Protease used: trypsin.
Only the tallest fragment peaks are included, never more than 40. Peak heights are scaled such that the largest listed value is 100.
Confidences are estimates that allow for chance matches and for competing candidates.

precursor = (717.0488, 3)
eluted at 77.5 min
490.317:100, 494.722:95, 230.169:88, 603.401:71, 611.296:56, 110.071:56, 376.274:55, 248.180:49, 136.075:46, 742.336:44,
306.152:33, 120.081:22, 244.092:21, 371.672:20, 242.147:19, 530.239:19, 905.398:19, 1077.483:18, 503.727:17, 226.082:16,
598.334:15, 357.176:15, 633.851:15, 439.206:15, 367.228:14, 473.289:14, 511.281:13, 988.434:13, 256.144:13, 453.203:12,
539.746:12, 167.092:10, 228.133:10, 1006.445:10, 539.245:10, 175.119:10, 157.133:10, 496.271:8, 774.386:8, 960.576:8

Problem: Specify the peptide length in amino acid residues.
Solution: 14 residues.

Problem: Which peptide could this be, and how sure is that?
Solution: [TMT6plex]-HEDMYTAINELINK[TMT6plex] (confidence 99%)

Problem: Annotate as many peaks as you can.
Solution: {"110.07": "imm H", "136.08": "imm Y", "226.08": "internal NE-18", "228.13": "internal IN", "230.17": "tag ion", "244.09": "internal NE", "306.15": "b3^2", "357.18": "internal INE", "367.23": "b1", "371.67": "b4^2", "376.27": "y1", "453.20": "b5^2", "473.29": "y2-17", "490.32": "y2", "494.72": "b6-18^2", "496.27": "b2", "503.73": "b6^2", "530.24": "b7-18^2", "539.25": "b7^2", "539.75": "b7^2 isotope", "603.40": "y3", "611.30": "b3", "742.34": "b4", "905.40": "b5", "988.43": "b6-18", "1006.45": "b6", "1077.48": "b7"}

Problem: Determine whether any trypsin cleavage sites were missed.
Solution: The peptide contains none.

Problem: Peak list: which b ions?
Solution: b1, b2, b3, b4, b5, b6 and b7.

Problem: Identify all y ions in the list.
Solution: y1, y2 and y3.

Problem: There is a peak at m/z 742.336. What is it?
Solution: m/z 742.336 is labelled b4, which refers to the first 4 residues (HEDM), charge 1+.